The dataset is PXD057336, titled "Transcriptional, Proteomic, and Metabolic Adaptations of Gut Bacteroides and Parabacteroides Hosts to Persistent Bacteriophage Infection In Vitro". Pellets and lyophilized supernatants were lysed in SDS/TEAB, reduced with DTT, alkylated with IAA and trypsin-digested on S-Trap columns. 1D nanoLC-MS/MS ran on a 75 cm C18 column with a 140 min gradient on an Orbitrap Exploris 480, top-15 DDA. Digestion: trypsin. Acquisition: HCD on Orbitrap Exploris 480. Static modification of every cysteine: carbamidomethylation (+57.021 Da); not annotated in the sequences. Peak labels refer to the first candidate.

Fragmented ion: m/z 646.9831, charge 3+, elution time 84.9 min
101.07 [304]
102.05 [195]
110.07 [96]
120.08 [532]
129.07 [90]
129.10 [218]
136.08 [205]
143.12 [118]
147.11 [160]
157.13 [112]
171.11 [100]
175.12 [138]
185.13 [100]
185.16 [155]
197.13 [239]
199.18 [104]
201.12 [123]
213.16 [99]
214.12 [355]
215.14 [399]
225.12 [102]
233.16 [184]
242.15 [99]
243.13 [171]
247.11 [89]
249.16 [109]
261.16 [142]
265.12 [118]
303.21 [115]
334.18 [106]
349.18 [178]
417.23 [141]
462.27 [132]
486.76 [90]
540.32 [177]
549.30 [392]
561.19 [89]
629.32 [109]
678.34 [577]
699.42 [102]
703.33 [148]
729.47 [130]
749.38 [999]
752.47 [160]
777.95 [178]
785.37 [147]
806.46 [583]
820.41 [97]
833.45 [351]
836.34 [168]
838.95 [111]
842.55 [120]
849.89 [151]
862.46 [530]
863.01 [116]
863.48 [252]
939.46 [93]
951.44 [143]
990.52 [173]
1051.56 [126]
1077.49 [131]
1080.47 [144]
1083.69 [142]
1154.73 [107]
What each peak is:
- y7, 749.38
- y6, 678.34
- y8, 862.46
- y5, 549.30
- imm Q, 101.07
- imm Y, 136.08
- a1, 102.05
- y3, 349.18
- y9, 990.52
- b8, 836.34
- y1, 175.12
- y4, 462.27
- b10, 1077.49
- a2, 265.12
- y9-H2O++, 486.76
ID: EYNDGVTGLQIAESISSR
Reliability: 99%
Modifications: none
Chemical formula: C81H131N23O32
Mass error: -2.9 ppm
Share of listed intensity explained: 35%
Bond coverage: 9 of 17
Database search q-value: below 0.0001
From protein: Threonine--tRNA ligase (thrS, A0A6N2RVF7)
Protein's organism: Bacteroides intestinalis
Probable co-eluting peptide: GGVIGGGSGAAAGAIIGGLIGKGK (3+, m/z 646.71): y1 147.11, b3 214.12, y8 729.47, y9 842.55, y12 1083.69, y13 1154.73